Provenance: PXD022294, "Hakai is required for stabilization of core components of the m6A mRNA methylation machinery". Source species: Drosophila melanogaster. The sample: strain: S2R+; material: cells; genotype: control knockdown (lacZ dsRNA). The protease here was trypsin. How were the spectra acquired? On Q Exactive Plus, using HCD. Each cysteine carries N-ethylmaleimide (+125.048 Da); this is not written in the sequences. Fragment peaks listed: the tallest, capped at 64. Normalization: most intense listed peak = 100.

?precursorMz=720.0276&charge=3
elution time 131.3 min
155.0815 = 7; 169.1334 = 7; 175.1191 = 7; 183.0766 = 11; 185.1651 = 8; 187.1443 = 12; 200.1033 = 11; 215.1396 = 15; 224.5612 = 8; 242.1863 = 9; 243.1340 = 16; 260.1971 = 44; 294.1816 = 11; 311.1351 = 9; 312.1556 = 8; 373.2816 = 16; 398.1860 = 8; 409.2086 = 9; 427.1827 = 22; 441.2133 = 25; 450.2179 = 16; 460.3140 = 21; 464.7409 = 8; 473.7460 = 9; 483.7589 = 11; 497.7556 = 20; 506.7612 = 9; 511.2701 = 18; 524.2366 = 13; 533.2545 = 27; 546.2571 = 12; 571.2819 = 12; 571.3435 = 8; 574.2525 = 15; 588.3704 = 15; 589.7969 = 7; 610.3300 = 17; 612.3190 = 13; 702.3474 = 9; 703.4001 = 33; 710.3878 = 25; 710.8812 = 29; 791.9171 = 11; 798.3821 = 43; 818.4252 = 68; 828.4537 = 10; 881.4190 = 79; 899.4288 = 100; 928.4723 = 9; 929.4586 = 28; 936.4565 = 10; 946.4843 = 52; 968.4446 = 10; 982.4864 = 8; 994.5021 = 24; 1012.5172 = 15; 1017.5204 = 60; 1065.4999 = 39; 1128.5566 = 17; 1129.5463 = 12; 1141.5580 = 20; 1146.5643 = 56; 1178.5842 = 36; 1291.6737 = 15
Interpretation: M[Oxidation]IHITGETIEAQDDQSLLK
Assignment confidence: 0.99
Precursor error: -0.6 ppm
Cleavages seen: 14 of 18
Protein match: FI07923p (Karybeta3, Q9VN44)
Position in protein: 220-238
Precursor neutral mass: 2157.061 Da
Stretches of unproven order: M1-H3, G6-E7, L18-K19
What each peak is: 187.1443 = y3^2+; 200.1033 = AQ internal; 215.1396 = IT internal; 242.1863 = y2-18; 243.1340 = IE internal; 260.1971 = y2; 373.2816 = y3; 398.1860 = b3; 441.2133 = b8-18^2+; 450.2179 = b8^2+; 460.3140 = y4; 464.7409 = y8-18^2+; 473.7460 = y8^2+; 497.7556 = b9-18^2+; 506.7612 = b9^2+; 511.2701 = b4; 571.2819 = b10^2+; 571.3435 = y5-17; 588.3704 = y5; 612.3190 = b5; 703.4001 = y6; 798.3821 = b7; 818.4252 = y7; 881.4190 = b8-18; 899.4288 = b8; 928.4723 = y8-18; 929.4586 = y8-17; 946.4843 = y8; 994.5021 = b9-18; 1012.5172 = b9; 1017.5204 = y9; 1128.5566 = y10-18; 1129.5463 = y10-17; 1141.5580 = b10; 1146.5643 = y10
Probable co-eluting peptide: QRLPDYYEIIK (2+), giving 610.3300 = b5; 828.4537 = y6; 936.4565 = b7; 1065.4999 = b8; 1178.5842 = b9; 1291.6737 = b10